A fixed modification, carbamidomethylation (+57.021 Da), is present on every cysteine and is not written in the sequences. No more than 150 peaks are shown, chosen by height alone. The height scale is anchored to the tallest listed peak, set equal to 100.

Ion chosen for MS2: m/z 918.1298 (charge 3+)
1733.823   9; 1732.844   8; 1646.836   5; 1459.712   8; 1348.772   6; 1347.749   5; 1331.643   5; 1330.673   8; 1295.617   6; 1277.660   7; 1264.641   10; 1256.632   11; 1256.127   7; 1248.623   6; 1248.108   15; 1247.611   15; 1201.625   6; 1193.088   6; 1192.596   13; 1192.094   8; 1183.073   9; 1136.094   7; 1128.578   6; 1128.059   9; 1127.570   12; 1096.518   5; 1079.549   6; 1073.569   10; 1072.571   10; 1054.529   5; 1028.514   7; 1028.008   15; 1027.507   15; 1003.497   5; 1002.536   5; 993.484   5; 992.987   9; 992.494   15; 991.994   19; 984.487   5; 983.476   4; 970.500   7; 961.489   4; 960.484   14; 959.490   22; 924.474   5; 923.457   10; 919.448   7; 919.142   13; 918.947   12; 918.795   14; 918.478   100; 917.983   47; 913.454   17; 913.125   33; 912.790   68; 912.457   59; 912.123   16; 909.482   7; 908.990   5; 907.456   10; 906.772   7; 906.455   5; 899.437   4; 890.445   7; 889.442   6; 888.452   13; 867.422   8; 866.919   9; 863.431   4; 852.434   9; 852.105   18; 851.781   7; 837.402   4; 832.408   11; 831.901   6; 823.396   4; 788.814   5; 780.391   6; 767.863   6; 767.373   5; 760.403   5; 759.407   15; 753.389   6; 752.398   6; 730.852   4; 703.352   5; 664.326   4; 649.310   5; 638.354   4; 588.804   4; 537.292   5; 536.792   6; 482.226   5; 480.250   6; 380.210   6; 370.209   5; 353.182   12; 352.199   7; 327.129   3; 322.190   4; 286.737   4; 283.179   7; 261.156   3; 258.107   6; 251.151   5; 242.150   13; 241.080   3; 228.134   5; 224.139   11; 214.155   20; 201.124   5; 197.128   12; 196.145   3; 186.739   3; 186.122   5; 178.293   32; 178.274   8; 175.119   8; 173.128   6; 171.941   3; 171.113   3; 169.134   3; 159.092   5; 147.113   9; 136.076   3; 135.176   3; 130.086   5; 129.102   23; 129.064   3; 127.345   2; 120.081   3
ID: QLQESLAHLSSVEEELAEARQQEK
Probability: 99%
PTMs: none | Formula: C115H190N34O44 | Error: +0.0 ppm | Share of listed intensity explained: 57% | Cleavages seen: 16 of 23 | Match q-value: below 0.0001 | Protein: FYVE and coiled-coil domain-containing protein 1 (Fyco1, Q8VDC1)
Matched peaks: y_1-H2O 129.10, y_1-NH3 130.09, y_1 147.11, int(SL-CO) 173.13, int(SL) 201.12, a_2 214.16, b_2-H2O 224.14, b_2 242.15, int(HL) 251.15, int(QE) 258.11, int(LAH) 322.19, b_3-H2O 352.20, b_3-NH3 353.18, b_3 370.21, y_6²⁺ 380.21, y_8²⁺ 480.25, b_4-NH3 482.23, y_9²⁺ 536.79, y_9²⁺ isotope 537.29, b_11-H2O²⁺ 588.80, b_13-NH3²⁺ 703.35, b_7-H2O 752.40, b_7-NH3 753.39, y_6 759.41, b_14-H2O²⁺ 767.37, b_14-NH3²⁺ 767.86, y_14²⁺ 823.40, b_15-H2O²⁺ 831.90, b_15-NH3²⁺ 832.41, y_15²⁺ 866.92, y_15²⁺ isotope 867.42, y_7 888.45, b_8-H2O 889.44, b_8-NH3 890.45, b_8 907.46, precursor-H2O³⁺ 912.12, precursor-NH3³⁺ 912.46, precursor-NH3³⁺ isotope 912.79, precursor-NH3³⁺ 2nd isotope 913.13, precursor-NH3³⁺ 3rd isotope 913.45, y_16²⁺ 923.46, y_8 959.49, y_17-NH3²⁺ 983.48, y_17²⁺ 991.99, y_17²⁺ isotope 992.49, y_17²⁺ 2nd isotope 992.99, y_17²⁺ 3rd isotope 993.48, b_9-H2O 1002.54, y_18²⁺ 1027.51, y_18²⁺ isotope 1028.01, y_18²⁺ 2nd isotope 1028.51, y_9 1072.57, y_9 isotope 1073.57, y_20²⁺ 1127.57, y_21-H2O²⁺ 1183.07, y_21²⁺ 1192.09, y_21²⁺ isotope 1192.60, y_21²⁺ 2nd isotope 1193.09, y_10 1201.63, y_22-NH3²⁺ 1247.61, y_22-NH3²⁺ isotope 1248.11, y_22²⁺ 1256.13, y_22²⁺ isotope 1256.63, y_11 1330.67, y_12 1459.71, y_15 1732.84

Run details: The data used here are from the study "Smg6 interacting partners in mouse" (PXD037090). Organism: Mus musculus. Recorded for this sample: material: chromatoid body from testis; genotype: control (Smg6 floxed, Ngn3-Cre negative); extract: DDX4 immunoprecipitation (chromatoid body isolation). The digest was prepared with trypsin. Acquisition: HCD on LTQ Orbitrap Elite.